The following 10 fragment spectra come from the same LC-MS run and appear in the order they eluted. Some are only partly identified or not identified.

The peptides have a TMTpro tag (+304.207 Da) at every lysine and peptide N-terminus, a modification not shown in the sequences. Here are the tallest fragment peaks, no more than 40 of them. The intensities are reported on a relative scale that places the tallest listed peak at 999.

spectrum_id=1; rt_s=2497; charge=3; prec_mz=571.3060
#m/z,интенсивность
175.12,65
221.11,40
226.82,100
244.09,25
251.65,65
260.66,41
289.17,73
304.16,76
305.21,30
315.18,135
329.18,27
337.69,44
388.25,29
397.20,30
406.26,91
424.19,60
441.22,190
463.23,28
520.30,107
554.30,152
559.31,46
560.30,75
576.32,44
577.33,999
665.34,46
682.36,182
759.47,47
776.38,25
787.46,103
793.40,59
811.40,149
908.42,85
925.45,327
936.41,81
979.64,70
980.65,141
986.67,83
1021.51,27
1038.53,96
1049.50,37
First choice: TNGPLNEQLHER
Confidence: secure
Precursor error: -0.7 ppm
Neutral mass: 1710.896 Da
Order not fixed by the main ion series: none
Peak labels: y1+ 175.12, y3++ 221.11, int NE 244.09, y2+ 304.16, intact tag 305.21, y6-H2O++ 397.20, b1+ 406.26, y3-NH3+ 424.19, y3+ 441.22, y7++ 463.23, b2+ 520.30, y4+ 554.30, b3-H2O+ 559.31, b3-NH3+ 560.30, b3+ 577.33, y5-NH3+ 665.34, y5+ 682.36, a5+ 759.47, b5+ 787.46, y6-H2O+ 793.40, y6+ 811.40, y7-NH3+ 908.42, y7+ 925.45, y8-NH3+ 1021.51, y8+ 1038.53

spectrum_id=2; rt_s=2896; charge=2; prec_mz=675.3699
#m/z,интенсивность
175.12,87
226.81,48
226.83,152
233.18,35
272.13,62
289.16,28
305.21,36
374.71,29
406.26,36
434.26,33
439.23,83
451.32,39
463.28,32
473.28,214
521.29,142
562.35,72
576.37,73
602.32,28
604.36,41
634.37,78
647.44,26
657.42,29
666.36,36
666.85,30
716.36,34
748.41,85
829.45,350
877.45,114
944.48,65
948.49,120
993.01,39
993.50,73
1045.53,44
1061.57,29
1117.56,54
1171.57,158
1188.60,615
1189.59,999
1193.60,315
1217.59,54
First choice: ESLNNDVVR
Confidence: favoured
Neutral mass: 1348.725 Da
Peak labels: y1+ 175.12, intact tag 305.21, a1+ 406.26, b1+ 434.26, b2+ 521.29, y5+ 602.32, b3+ 634.37, precursor-H2O++ 666.36, precursor-NH3++ 666.85, y6+ 716.36, b4+ 748.41, y7+ 829.45

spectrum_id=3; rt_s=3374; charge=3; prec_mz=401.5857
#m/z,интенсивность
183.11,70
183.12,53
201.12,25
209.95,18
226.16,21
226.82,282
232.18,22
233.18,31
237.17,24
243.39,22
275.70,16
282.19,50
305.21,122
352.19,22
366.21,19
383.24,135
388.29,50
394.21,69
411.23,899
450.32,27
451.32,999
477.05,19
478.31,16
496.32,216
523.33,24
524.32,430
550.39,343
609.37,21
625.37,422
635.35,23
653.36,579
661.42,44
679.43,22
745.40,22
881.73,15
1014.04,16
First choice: unidentified
Neutral mass: 1201.735 Da

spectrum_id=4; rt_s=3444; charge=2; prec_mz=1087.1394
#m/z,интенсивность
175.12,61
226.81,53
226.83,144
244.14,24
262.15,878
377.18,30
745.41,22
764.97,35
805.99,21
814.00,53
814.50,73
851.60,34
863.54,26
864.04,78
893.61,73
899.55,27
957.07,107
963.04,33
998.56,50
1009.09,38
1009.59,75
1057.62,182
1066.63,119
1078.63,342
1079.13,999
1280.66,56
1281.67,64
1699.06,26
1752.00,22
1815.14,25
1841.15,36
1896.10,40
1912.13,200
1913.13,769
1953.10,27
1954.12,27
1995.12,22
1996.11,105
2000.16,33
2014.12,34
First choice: KRPFYQVVVADSR
Confidence: secure
Precursor error: -1.0 ppm
Neutral mass: 2172.264 Da
Order not fixed by the main ion series: K1-R2, P3-V8
Peak labels: y1+ 175.12, y2-H2O+ 244.14, y2+ 262.15, y3+ 377.18, b8++ 814.00, b8++ 13C 814.50, b9++ 863.54, b2+ 893.61, precursor-NH3++ 1078.63, y11+ 1280.66, y11+ 13C 1281.67, b11+ 1912.13

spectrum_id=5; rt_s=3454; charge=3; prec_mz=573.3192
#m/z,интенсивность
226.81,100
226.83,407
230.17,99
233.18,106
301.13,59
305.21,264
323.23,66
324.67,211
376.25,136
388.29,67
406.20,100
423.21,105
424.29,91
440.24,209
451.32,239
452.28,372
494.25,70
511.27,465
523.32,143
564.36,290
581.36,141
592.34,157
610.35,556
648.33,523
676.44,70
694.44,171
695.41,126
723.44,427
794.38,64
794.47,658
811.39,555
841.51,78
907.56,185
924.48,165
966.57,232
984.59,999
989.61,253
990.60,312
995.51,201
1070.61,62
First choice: AFSLAIYHAHQR
Confidence: secure
Precursor error: -1.6 ppm
Neutral mass: 1716.936 Da
Order not fixed by the main ion series: H10-R12
Peak labels: int YH 301.13, intact tag 305.21, y5++ 324.67, b1+ 376.25, y6++ 406.20, y3-NH3+ 423.21, y3+ 440.24, y4-NH3+ 494.25, y4+ 511.27, b2+ 523.32, b3-H2O+ 592.34, b3+ 610.35, y5+ 648.33, b4+ 723.44, b5+ 794.47, y6+ 811.39, b6+ 907.56, y7+ 924.48, y8+ 995.51, b7+ 1070.61

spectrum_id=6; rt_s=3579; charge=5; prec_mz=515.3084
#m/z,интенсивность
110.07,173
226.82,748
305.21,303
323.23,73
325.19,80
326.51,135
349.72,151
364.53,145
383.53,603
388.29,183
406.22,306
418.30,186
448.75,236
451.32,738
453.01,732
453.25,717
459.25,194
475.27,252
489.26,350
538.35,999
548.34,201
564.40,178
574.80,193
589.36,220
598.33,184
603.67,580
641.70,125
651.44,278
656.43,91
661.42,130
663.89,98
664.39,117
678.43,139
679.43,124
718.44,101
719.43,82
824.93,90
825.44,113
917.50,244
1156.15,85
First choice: LGGGHGGHNGLKDIISK
Confidence: secure
Precursor error: -0.4 ppm
Neutral mass: 2571.506 Da
Order not fixed by the main ion series: H5-H8, K12-D13
Peak labels: immonium H 110.07, intact tag 305.21, b8+++ 326.51, b9+++ 364.53, b10+++ 383.53, b1+ 418.30, y1+ 451.32, b8++ 489.26, y2+ 538.35, int KD 548.34, b10++ 574.80, b4+ 589.36, b13+++ 603.67, y3+ 651.44, y6++ 656.43, int LKD 661.42, int GLKD 718.44

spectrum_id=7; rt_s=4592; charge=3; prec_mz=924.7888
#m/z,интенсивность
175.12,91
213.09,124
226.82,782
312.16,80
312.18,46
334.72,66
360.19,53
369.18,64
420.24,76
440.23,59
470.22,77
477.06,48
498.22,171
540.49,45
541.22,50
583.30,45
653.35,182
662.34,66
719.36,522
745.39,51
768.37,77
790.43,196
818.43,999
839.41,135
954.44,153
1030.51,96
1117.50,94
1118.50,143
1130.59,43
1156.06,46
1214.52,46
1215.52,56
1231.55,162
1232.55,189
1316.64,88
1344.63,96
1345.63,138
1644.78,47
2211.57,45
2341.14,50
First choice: DNGAGVPDVGELLNYDADNVQHR
Confidence: secure
Precursor error: +0.4 ppm
Neutral mass: 2771.345 Da
Order not fixed by the main ion series: N2-A4, P7-D8, V9-L12, N19-V20
Peak labels: y1+ 175.12, int PD 213.09, int VPD 312.16, y2+ 312.18, int GVPD 369.18, b1+ 420.24, y3+ 440.23, int PDVGE 498.22, y5+ 653.35, b4+ 662.34, b5+ 719.36, y6+ 768.37, a6+ 790.43, b6+ 818.43, y7+ 839.41, y8+ 954.44, b8+ 1030.51, y9+ 1117.50, y10-NH3+ 1214.52, y10-NH3+ 13C 1215.52, y10+ 1231.55, y10+ 13C 1232.55, y11+ 1344.63, y11+ 13C 1345.63

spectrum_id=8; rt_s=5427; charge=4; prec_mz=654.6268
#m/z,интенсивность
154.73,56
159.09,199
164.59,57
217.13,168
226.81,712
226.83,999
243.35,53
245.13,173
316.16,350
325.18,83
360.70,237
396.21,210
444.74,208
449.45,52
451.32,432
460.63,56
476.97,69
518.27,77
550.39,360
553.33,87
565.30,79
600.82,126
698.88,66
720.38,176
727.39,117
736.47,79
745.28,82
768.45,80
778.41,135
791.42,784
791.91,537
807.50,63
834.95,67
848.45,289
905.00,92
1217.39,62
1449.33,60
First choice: TWETIHGAPVGELLAWVK
Confidence: secure
Precursor error: +0.5 ppm
Neutral mass: 2614.478 Da
Order not fixed by the main ion series: T1-G7, P9-V10
Peak labels: immonium W 159.09, y1+ 451.32, y2+ 550.39, b7++ 565.30, b8++ 600.82, b10++ 698.88, b11++ 727.39, y3+ 736.47, b12++ 791.91, y4+ 807.50, b13++ 848.45, b14++ 905.00

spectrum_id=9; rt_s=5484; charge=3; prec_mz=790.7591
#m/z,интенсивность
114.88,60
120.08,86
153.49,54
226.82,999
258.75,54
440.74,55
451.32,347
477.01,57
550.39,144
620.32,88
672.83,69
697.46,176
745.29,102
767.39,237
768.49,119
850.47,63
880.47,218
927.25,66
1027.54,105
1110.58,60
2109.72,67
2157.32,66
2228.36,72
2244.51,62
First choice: DAEFLFTSMQQAFVK
Confidence: secure
Precursor error: -1.3 ppm
Neutral mass: 2369.255 Da
Order not fixed by the main ion series: D1-E3, T7-Q11
Peak labels: immonium F 120.08, y1+ 451.32, y2+ 550.39, b3+ 620.32, y3+ 697.46, b4+ 767.39, y4+ 768.49, b5+ 880.47, b6+ 1027.54, b7-H2O+ 1110.58

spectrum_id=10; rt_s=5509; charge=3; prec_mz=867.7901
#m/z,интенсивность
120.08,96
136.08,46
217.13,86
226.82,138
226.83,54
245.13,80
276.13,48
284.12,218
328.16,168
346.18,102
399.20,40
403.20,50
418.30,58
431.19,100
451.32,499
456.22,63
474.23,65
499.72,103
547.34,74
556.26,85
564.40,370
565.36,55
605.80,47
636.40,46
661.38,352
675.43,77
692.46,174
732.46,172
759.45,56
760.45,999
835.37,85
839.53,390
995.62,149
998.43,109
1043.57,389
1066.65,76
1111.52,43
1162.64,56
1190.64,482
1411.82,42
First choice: DEDGNYLVDVILDEAANK
Confidence: probable
Precursor error: +0.7 ppm
Neutral mass: 2600.348 Da
Order not fixed by the main ion series: D1-N5, V8-A15
Peak labels: immonium Y 136.08, y1+ 451.32, y2+ 565.36, y3+ 636.40, b5+ 835.37, b6+ 998.43, b7+ 1111.52
Probably mixed in: LENVPGEFPFTAGVFQLK/3 at m/z 867.82, with b2+ 547.34, y2+ 564.40, b3+ 661.38, y3+ 692.46, b4+ 760.45, y4+ 839.53, y6+ 995.62, b7+ 1043.57, y7+ 1066.65, b8+ 1190.64, y10+ 1411.82

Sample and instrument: Protein digestion was performed with trypsin. Instrument: Orbitrap Fusion Lumos.